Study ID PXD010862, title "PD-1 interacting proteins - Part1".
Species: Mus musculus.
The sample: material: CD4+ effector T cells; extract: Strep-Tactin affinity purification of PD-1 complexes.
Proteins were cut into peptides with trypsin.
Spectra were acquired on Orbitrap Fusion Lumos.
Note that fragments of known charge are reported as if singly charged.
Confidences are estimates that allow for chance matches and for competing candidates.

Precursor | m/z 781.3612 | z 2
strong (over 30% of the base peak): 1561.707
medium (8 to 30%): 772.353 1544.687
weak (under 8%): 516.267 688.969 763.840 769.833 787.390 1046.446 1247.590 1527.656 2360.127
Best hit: QADTFPDRDHFGR
Confidence: good
Other contenders: none
Mods: none
Calculated monoisotopic mass: 1560.7070 Da
Mass error: +0.6 ppm
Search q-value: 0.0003
Protein match: Methylcrotonoyl-CoA carboxylase beta chain, mitochondrial (Mccc2, Q3ULD5)
Organism: Mus musculus
Precursor neutral mass: 1560.708 Da
Interpreted peaks:
m/z 516.27: y4
m/z 787.39: y6
m/z 1247.59: y10
m/z 1046.45: b9
m/z 772.35: precursor-H2O 2+
m/z 1561.71: precursor